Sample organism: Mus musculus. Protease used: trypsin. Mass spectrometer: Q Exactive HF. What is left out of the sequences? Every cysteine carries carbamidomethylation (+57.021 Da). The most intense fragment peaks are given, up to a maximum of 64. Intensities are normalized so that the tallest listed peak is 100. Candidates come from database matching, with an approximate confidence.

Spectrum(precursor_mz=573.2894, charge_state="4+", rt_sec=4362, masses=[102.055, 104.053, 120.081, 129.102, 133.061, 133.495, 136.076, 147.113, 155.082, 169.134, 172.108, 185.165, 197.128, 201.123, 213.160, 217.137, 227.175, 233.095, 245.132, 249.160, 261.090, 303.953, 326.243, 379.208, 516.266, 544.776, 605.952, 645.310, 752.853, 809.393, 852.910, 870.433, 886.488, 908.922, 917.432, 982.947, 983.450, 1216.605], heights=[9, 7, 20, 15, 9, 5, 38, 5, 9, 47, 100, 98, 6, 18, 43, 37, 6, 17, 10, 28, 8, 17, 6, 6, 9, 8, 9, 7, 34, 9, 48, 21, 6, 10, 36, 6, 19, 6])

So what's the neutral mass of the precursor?
It comes to 2289.128 Da, via (m/z − 1.00728) × 4.

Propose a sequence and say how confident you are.
#1 VILMESLCQQSDKLEHFGR (0.99)

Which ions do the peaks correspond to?
y3 (379.21), y4 (516.27), y5 (645.31), y7 (886.49), y9^2 (544.78), y10 (1216.61), y12^2 (752.85), y13^2 (809.39), y14^2 (852.91), y15^2 (917.43), y16^2 (982.95), b2 (213.16), b3 (326.24), y15-NH3^2 (908.92), a2 (185.17), internal SL (201.12), internal LM-CO (217.14), internal IL (227.18), internal ME-CO (233.10), internal LM (245.13), internal ME (261.09), E immonium (102.06), M immonium (104.05), F immonium (120.08)

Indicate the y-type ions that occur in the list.
y3, y4, y5, y7, y9, y10, y12, y13, y14, y15 and y16.